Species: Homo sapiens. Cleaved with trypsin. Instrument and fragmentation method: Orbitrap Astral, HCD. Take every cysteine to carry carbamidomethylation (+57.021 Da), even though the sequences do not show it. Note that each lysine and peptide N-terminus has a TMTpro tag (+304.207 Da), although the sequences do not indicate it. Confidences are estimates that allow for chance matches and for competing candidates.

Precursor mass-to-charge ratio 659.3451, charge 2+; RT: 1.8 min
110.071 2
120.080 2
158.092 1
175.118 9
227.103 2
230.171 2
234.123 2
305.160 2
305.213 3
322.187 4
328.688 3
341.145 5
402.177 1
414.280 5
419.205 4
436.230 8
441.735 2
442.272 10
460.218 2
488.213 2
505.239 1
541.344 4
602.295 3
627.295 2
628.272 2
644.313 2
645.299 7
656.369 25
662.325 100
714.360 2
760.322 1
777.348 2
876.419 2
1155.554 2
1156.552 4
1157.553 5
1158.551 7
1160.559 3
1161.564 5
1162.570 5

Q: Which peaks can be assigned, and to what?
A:
imm(H)	110.071
imm(F)	120.080
y1-NH3+	158.092
y1+	175.118
int PE	227.103
y2-NH3+	305.160
cleaved tag	305.213
y2+	322.187
int PEN	341.145
a1+	414.280
y3-NH3+	419.205
y3+	436.230
b5++	441.735
b1+	442.272
int PENF	488.213
b2+	541.344
y5-H2O+	644.313
y5-NH3+	645.299
b3+	656.369
y5+	662.325
y6-NH3+	760.322
y6+	777.348
y7+	876.419

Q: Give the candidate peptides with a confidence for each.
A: HVDPENFR
Reliability: firm
Alternative assignments: none

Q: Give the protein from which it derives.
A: Hemoglobin subunit delta (HBD, P02042), residues 98 to 105 (shared; other genes: 2).